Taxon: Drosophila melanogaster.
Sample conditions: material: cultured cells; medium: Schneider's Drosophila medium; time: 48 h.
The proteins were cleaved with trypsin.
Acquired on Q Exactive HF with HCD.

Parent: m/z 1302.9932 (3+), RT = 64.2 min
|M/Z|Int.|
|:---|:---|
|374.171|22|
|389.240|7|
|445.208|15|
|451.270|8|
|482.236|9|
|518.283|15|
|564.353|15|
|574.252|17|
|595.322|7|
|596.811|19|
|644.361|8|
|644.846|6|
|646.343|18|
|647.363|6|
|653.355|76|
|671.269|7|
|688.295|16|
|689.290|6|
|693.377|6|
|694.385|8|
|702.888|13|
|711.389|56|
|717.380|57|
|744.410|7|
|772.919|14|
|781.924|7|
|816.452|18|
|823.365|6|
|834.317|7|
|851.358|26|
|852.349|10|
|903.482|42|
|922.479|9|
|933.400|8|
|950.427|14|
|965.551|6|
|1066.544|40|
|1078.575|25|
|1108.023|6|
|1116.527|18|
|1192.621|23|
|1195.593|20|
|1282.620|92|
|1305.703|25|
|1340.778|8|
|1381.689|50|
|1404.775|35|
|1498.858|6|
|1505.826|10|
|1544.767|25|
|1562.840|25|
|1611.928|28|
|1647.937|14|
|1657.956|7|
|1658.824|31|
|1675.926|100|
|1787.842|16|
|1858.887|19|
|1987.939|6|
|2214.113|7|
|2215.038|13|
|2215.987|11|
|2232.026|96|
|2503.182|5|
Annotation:
mz,ion
389.240,y3
518.283,y4
646.343,y5
717.380,y6
816.452,y7
903.482,y8
1066.544,y9
1195.593,y10
1282.620,y11
1381.689,y12
1544.767,y13
1787.842,y15
1858.887,y16
1987.939,y17
2232.026,y19
1116.527,y19^2
2503.182,y22
451.270,b4
564.353,b5
711.389,b6
922.479,b8
1078.575,b10
1192.621,b11
596.811,b11^2
1305.703,b12
653.355,b12^2
1404.775,b13
702.888,b13^2
1505.826,b14
1562.840,b15
781.924,b15^2
1675.926,b16
2215.038,y19-NH3
1108.023,y19-NH3^2
693.377,b6-H2O
644.846,b12-NH3^2
1340.778,b13-CH4SO
694.385,b13-NH3^2
744.410,b14-H2O^2
772.919,b15-H2O^2
1611.928,b16-CH4SO
1647.937,a16
374.171,int PFE
445.208,int PFEA
482.236,int PNGVN
574.252,int PFEAE
595.322,int PNGVNL
688.295,int PFEAEN
Sequence: HTVLLM(+15.99)PNGVNLVTGIPFEAENYVSEYSVAQEELK (99%)
Modified residues: oxidation on M6
Chemical formula: C175H272N42O57S
Monoisotopic mass: 3905.9397 Da
Precursor mass error: +4.6 ppm
Explained intensity: 88%
Backbone bonds with an ion: 25 of 34
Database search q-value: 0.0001
Precursor neutral mass: 3905.958 Da